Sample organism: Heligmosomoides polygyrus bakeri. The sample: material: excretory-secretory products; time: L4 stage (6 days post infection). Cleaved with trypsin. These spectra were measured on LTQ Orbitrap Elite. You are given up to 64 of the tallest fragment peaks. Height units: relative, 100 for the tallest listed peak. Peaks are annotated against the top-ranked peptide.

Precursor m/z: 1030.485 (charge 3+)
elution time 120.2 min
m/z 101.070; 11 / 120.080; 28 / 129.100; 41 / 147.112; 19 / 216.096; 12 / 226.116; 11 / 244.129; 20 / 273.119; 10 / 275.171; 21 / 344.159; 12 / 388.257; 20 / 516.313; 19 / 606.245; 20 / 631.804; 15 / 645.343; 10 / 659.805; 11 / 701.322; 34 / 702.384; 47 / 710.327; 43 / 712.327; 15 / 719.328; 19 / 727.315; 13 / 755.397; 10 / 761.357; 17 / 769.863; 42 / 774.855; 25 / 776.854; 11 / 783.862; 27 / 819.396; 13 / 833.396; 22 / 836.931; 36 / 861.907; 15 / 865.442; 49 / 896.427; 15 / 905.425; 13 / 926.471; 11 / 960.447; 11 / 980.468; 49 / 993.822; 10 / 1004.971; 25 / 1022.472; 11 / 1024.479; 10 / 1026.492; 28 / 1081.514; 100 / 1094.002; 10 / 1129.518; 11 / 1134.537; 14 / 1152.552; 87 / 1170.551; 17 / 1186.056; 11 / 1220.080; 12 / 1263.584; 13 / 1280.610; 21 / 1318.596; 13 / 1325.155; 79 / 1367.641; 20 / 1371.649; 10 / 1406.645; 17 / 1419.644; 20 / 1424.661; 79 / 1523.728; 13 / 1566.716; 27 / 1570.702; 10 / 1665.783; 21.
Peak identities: 101.070 -> imm Q, 120.080 -> imm F, 147.112 -> y1, 216.096 -> int SQ, 226.116 -> int VGS-H2O, 244.129 -> int VGS, 273.119 -> int GSQ, 275.171 -> y2, 344.159 -> int GSQA, 388.257 -> y3, 516.313 -> y4, 606.245 -> b5, 631.804 -> y11-H2O 2+, 659.805 -> b11 2+, 701.322 -> b6-H2O, 702.384 -> y6, 710.327 -> b12 2+, 719.328 -> b6, 774.855 -> b13-H2O 2+, 783.862 -> b13 2+, 833.396 -> b14 2+, 861.907 -> b15 2+, 865.442 -> y7, 905.425 -> b16 2+, 960.447 -> b17-H2O 2+, 980.468 -> y8, 1004.971 -> b18 2+, 1024.479 -> p-H2O 3+, 1081.514 -> y9, 1094.002 -> y19 2+, 1129.518 -> y20 2+, 1134.537 -> y10-H2O, 1152.552 -> y10, 1186.056 -> y21 2+, 1263.584 -> y11-NH3, 1280.610 -> y11, 1318.596 -> b11, 1367.641 -> y12, 1371.649 -> y24 2+, 1406.645 -> y13-H2O, 1419.644 -> b12, 1424.661 -> y13, 1523.728 -> y14, 1566.716 -> b13, 1665.783 -> b14
Interpretation: LSM[Oxidation]EEIIAHYDTFVGSQATDYGEQLQK
Probability: 0.99
PTMs: oxidation on M3
Chemical formula: C135H205N33O48S
Theoretical neutral mass: 3088.4335 Da
Matched intensity: 73%
Bonds covered: 20 of 26
Residues the ladder does not order: L1-M3, H9-D11, G22-E23